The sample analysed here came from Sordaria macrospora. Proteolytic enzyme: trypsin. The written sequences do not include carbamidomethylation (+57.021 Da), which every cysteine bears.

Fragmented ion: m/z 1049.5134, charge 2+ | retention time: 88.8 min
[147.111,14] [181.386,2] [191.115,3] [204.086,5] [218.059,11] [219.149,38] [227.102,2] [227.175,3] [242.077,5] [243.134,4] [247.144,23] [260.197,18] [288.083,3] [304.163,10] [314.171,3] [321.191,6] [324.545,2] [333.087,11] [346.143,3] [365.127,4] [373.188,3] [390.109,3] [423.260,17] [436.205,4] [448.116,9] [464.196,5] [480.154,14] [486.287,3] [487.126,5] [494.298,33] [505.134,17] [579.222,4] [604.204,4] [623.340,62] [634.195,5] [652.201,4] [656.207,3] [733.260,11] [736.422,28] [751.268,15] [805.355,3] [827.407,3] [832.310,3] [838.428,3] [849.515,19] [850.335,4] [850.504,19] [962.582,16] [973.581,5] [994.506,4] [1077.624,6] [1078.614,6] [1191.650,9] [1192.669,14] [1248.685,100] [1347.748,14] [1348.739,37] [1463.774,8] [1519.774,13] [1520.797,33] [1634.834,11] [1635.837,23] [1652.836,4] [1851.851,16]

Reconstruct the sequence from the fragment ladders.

The neutral mass calculated from the precursor m/z 1049.5134 and charge 2+ is 2097.012 Da.

y series, read from the C-terminus, starting from water plus a proton (19.018):
y1 147.111: +128.093 = K
y2 260.197: +113.086 = L/I
y3 423.260: +163.063 = Y
y4 494.298: +71.038 = A
y5 623.340: +129.042 = E
y6 736.422: +113.082 = L/I
y7 849.515: +113.093 = L/I
y8 962.582: +113.067 = L/I
y9 1077.624: +115.042 = D
y10 1191.650: +114.026 = N
y11 1248.685: +57.035 = G
y12 1347.748: +99.063 = V
y? 1634.834: +287.086 = an open gap
From the last y ion to the whole peptide (MH+): 463.19 = an open gap

b ions: N-terminus first, starting mass one proton (1.007):
b2 247.144: +246.137 = a gap (could be F + V, in either order)
b3 304.163: +57.019 = G
b4 464.196: +160.033 = C(+57.02)
b5 579.222: +115.026 = D
b7 751.268: +172.046 = a gap (could be D + G, in either order)
b8 850.335: +99.067 = V

Putting the steps together: {246.137}GCD{172.046}VGNDLLLEAYLK. This is not a full sequence. Mass does not tell L from I, so L stands for either.

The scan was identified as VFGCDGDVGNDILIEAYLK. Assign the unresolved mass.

VF weighs 246.137, for the gap of 246.137.
GD weighs 172.048, for the gap of 172.046.
The peptide's calculated mass is 2097.009 Da.

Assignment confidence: almost certain
Fragment ions:
y11: 1248.685
y5: 623.340
a2: 219.149
y4: 494.298
y6: 736.422
b2: 247.144
y7: 849.515
y2: 260.197
y3: 423.260
y17: 1851.851
y8: 962.582
b7: 751.268
y12: 1347.748
y1: 147.111
int(FGCD): 480.154
y14: 1519.774
int(GCD): 333.087
b7-H2O: 733.260
y15: 1634.834
int(GC): 218.059
b3: 304.163
int(CDGD): 448.116
y10: 1191.650
y9: 1077.624
b4: 464.196
int(FGC): 365.127
b5: 579.222
int(IE): 243.134
b8: 850.335
int(DGD): 288.083
int(IL): 227.175
int(IEA): 314.171
int(GCDG): 390.109